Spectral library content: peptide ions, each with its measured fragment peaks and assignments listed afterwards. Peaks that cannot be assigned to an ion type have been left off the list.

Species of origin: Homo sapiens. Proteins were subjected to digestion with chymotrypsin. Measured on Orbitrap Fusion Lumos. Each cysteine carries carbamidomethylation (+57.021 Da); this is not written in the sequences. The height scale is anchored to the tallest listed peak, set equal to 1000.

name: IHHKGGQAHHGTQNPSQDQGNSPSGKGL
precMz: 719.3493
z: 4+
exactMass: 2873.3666
Ion m/z;RA;assignment
101.071;67;immonium Q
110.071;53;immonium H
157.097;56;internal PS-CO
185.091;66;internal PS
186.124;91;internal KG
189.122;51;y2
244.093;54;internal QD
251.150;329;b2
266.161;51;internal HK
279.666;149;y6²⁺
317.218;63;y3
370.207;183;internal PSGK
374.240;121;y4
388.210;123;b3
428.175;85;internal PSQD
461.272;101;y5
501.915;193;b14³⁺
502.249;219;b14³⁺ 13C
558.325;478;y6
563.280;57;b16³⁺
644.307;68;b18³⁺
645.358;189;y7
686.336;101;y14²⁺
686.987;53;b19³⁺
695.347;153;b13²⁺
706.335;79;y21³⁺
743.359;50;y15²⁺
743.859;106;b14-NH3²⁺
752.368;1000;b14²⁺
759.399;98;y8
773.020;58;b22³⁺
816.420;316;y9
835.409;188;b16-H2O²⁺
844.408;145;b16²⁺
908.441;88;b17²⁺
908.945;130;b17²⁺ 13C
927.450;106;y10-NH3
944.469;68;y10
965.956;151;b18²⁺
1029.981;50;b19²⁺
1042.486;59;y11-NH3
1059.503;204;y11
1170.530;98;y12-NH3
1187.570;120;y12
Conf.: high

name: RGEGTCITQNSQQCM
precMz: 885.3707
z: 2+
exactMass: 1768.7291
Ion m/z;RA;assignment
101.070;96;immonium Q
133.042;176;immonium C(cam)
150.057;197;y1
216.097;109;internal SQ
257.122;75;internal QQ
289.094;191;internal QC
292.078;280;y2-H2O
310.088;966;y2
312.127;69;internal QNS-H2O
330.140;96;internal QNS
343.171;131;b3
344.155;114;internal TQN
400.192;76;b4
420.135;469;y3-H2O
421.124;187;y3-NH3
438.146;285;y3
548.195;101;y4-H2O
559.249;80;b10²⁺
593.764;72;b11-H2O²⁺
602.771;128;b11²⁺
661.268;265;b6
730.828;186;b13²⁺
746.362;582;a7
774.352;1000;b7
847.401;67;a8
875.396;526;b8
975.464;184;a9
1003.459;779;b9
1117.495;624;b10
1176.540;176;a11
1186.513;99;b11-H2O
1187.512;119;b11-NH3
1204.526;479;b11
1304.592;357;a12
1332.589;691;b12
1432.655;326;a13
1443.625;125;b13-NH3
1460.655;648;b13
Conf.: high

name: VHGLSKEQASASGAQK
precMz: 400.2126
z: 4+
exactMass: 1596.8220
Ion m/z;RA;assignment
101.071;308;immonium Q
102.054;84;immonium E
110.071;219;immonium H
129.065;122;internal GA
129.102;364;y1-H2O
130.086;122;y1-NH3
145.060;86;internal SG
147.112;214;y1
159.076;73;internal AS
200.102;142;internal QA
209.138;128;a2
216.096;85;internal ASG
216.133;61;internal SK
237.134;797;b2
240.096;72;internal EQ-H2O
245.634;206;y5²⁺
257.159;208;y2-H2O
258.109;62;internal EQ
258.143;477;y2-NH3
275.171;176;y2
294.154;164;b3
344.155;94;internal SGAQ
346.207;276;y3
367.201;107;b7-H2O²⁺
386.202;85;y4-NH3
403.228;1000;y4
407.238;137;b4
431.726;77;b8-NH3²⁺
440.233;169;b8²⁺
472.251;76;y5-H2O
473.233;61;y5-NH3
475.752;164;b9²⁺
476.257;165;b5-H2O
490.259;664;y5
494.269;123;b5
510.264;172;b10-H2O²⁺
519.272;80;b10²⁺
543.285;102;y6-H2O
561.296;186;y6
630.324;84;y7-H2O
Conf.: high